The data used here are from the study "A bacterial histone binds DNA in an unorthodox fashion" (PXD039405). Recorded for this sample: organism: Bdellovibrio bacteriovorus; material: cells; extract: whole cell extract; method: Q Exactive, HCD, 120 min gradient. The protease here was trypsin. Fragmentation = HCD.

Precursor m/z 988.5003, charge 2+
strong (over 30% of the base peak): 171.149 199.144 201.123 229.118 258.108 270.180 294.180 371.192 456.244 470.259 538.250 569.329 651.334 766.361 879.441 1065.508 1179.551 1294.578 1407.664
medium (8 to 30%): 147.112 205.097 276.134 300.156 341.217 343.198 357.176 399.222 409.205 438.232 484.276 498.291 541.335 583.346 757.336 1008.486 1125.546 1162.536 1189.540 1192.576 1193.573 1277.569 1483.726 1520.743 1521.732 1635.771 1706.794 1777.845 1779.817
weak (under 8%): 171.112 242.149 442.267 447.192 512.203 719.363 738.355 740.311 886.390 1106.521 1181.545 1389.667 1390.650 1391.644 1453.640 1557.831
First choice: VVAADILDNGELDLEDFK
Estimated probability: 0.99
Also possible: none found
PTMs: none
Elemental formula: C87H138N20O32
Mass error: +3.8 ppm
Share of listed intensity explained: 78%
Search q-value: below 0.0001
Protein: Cysteine desulfurase (B9G79_17370, A0A1Z3NCM2)
Position in protein: 144-161
Observed mass: 1974.986 Da
Peak assignments: y1 = 147.112 | y2 = 294.180 | y3 = 409.205 | y4 = 538.250 | y5 = 651.334 | y6 = 766.361 | y7 = 879.441 | y8 = 1008.486 | y9 = 1065.508 | y10 = 1179.551 | y11 = 1294.578 | y12 = 1407.664 | y13 = 1520.743 | y14 = 1635.771 | y15 = 1706.794 | y16 = 1777.845 | b2 = 199.144 | b3 = 270.180 | b4 = 341.217 | b5 = 456.244 | b6 = 569.329 | b5-H2O = 438.232 | a2 = 171.149 | a6 = 541.335 | int. VA = 171.112 | int. DI-CO = 201.123 | int. DI = 229.118 | int. VAA = 242.149 | int. AAD = 258.108 | int. ADI = 300.156 | int. VAAD = 357.176 | int. AADI = 371.192